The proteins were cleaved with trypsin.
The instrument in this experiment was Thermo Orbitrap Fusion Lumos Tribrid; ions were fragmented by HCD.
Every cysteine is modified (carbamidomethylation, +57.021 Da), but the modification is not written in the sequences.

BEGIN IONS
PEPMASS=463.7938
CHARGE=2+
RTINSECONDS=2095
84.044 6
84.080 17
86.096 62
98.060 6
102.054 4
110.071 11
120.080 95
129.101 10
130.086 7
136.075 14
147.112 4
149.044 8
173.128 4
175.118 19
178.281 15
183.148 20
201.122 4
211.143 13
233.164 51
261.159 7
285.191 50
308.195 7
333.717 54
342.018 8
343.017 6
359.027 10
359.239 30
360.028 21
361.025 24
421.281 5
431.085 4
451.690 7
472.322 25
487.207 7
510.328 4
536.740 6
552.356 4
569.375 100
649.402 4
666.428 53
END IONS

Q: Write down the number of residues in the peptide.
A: Number of residues: 8.

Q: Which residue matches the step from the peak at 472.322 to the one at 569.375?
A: The two peaks differ by 97.053; this matches proline (P), residue mass 97.053.

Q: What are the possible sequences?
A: FLPPIIAR - 0.99

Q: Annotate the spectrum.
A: 86.096 (Imm-L/I); 120.080 (Imm-F); 175.118 (y1+); 183.148 (int LP-CO); 211.143 (int LP); 233.164 (a2+); 261.159 (b2+); 285.191 (y5++); 308.195 (int LPP); 333.717 (y6++); 359.239 (y3+); 421.281 (int LPPI); 472.322 (y4+); 569.375 (y5+); 649.402 (y6-NH3+); 666.428 (y6+)

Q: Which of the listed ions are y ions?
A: y1, y3, y4, y5 and y6.

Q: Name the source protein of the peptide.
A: Discoidin, CUB and LCCL domain-containing protein 2 (DCBLD2, Q96PD2), residues 420 to 427.

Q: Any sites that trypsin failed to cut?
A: Missed sites: 0.

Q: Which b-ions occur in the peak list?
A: b2.